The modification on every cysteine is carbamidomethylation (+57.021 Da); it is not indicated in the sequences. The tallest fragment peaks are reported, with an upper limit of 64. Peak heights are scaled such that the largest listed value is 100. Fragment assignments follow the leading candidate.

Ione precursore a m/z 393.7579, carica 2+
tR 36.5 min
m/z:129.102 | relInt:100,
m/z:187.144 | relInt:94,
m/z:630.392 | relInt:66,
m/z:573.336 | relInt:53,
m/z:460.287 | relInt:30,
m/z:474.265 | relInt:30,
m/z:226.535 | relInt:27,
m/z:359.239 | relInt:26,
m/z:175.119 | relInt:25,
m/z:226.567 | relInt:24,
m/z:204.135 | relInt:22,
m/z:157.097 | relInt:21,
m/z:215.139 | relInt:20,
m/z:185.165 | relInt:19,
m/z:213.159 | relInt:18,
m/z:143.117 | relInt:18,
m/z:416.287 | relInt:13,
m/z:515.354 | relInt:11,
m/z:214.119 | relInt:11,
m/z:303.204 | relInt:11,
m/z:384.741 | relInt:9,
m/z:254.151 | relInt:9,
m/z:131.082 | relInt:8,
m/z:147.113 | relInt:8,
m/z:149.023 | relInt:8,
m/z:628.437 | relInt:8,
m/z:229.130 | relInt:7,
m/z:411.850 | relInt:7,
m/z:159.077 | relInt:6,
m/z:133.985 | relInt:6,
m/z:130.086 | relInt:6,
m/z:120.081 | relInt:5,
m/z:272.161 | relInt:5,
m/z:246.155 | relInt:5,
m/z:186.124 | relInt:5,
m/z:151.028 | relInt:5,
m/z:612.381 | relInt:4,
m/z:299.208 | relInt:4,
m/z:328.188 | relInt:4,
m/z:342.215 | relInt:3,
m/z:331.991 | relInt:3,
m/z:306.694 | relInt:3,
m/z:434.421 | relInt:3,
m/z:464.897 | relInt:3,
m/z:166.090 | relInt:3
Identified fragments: y1+ (147.113), y2+ (204.135), y3+ (303.204), y4+ (416.287), y5+ (515.354), y6+ (628.437), b2+ (159.077), b3+ (272.161), y1-H2O+ (129.102), y1-NH3+ (130.086), y2-H2O+ (186.124), b3-H2O+ (254.151), a2+ (131.082)
Possible peptides:
* GTLVLVGK [0.75]
* GTLVIVGK [0.15]
The I/L forms fit the peaks equally well.
Neutral mass: 785.501 Da

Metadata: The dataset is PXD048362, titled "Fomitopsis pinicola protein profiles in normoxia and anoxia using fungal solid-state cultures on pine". Organism of origin: Fomitopsis pinicola. Digestion protease: trypsin. The measurements were made on Orbitrap Exploris 480.